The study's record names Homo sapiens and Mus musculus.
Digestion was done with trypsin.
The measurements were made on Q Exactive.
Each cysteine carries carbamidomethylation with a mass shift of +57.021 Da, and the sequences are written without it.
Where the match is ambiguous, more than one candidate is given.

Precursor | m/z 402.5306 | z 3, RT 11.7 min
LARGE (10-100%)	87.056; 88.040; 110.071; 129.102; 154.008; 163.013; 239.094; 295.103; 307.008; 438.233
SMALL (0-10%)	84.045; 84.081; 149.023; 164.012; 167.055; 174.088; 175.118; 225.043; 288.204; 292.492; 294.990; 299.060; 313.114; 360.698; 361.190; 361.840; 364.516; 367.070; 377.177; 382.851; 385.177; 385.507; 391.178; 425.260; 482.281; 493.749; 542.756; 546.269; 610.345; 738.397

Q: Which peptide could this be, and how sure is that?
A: NSEHQQGHLR - 99%

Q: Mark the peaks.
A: Imm-E-H2O = 84.05, a1 = 87.06, Imm-H = 110.07, a2 = 174.09, y1 = 175.12, y2 = 288.20, y7+++ = 292.49, b3-H2O = 313.11, y6-NH3++ = 361.19, y9+++ = 364.52, y3 = 425.26, y7++ = 438.23, y4 = 482.28, y8-H2O++ = 493.75, y9++ = 546.27, y5 = 610.35, y6 = 738.40